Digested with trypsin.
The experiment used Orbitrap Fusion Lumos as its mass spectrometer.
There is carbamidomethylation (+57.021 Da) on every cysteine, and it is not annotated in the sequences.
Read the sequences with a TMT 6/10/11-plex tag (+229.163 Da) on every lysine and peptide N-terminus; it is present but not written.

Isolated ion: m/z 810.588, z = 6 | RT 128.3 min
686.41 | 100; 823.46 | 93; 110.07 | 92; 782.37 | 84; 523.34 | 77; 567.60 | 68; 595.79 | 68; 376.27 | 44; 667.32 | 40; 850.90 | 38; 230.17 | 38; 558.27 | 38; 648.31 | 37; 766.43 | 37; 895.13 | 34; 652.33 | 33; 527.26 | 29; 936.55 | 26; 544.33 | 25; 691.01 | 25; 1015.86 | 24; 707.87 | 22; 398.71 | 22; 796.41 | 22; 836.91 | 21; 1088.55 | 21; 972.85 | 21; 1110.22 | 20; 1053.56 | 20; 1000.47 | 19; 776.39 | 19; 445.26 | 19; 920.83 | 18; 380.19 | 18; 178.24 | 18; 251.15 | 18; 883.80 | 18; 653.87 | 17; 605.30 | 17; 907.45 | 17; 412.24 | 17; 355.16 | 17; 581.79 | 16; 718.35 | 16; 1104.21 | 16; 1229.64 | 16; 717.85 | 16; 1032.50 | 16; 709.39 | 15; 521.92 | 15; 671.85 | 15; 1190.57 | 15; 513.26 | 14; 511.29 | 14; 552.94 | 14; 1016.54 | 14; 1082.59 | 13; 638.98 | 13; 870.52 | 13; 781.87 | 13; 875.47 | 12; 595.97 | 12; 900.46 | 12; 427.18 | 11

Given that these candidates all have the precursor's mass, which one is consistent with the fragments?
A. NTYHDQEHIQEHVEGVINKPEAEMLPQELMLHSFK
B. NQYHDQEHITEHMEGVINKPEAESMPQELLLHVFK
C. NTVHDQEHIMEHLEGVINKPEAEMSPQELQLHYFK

Selected: C, NTVHDQEHIMEHLEGVINKPEAEMSPQELQLHYFK.

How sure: 99%
Peak identities: 376.27 (y1 +K); 523.34 (y2 +F); 686.41 (y3 +Y); 823.46 (y4 +H); 412.24 (y4++); 936.55 (y5 +L); 653.87 (y8++ +ELQ); 766.43 (y10++ +PQ); 511.29 (y10+++); 875.47 (y12++ +MS); 1088.55 (y16++); 920.83 (y19+++ +INK); 972.85 (y21+++ +GV); 1015.86 (y22+++ +E); 1053.56 (y23+++ +L); 445.26 (b2 +NT); 544.33 (b3 +V); 796.41 (b5 +HD); 398.71 (b5++); 527.26 (b7++ +QE); 1190.57 (b8 +H); 595.79 (b8++); 652.33 (b9++ +I); 717.85 (b10++ +M); 782.37 (b11++ +E); 521.92 (b11+++); 850.90 (b12++ +H); 567.60 (b12+++); 907.45 (b13++ +L); 605.30 (b13+++); 648.31 (b14+++ +E); 1000.47 (b15++ +G); 667.32 (b15+++); 895.13 (b19+++); 709.39 (y9-NH3++); 251.15 (internal-HI); 355.16 (internal-PQE); 380.19 (internal-EHI); 427.18 (internal-PEAE); 110.07 (immonium H); 230.17 (cleaved tag); 718.35 (b10++ 13C)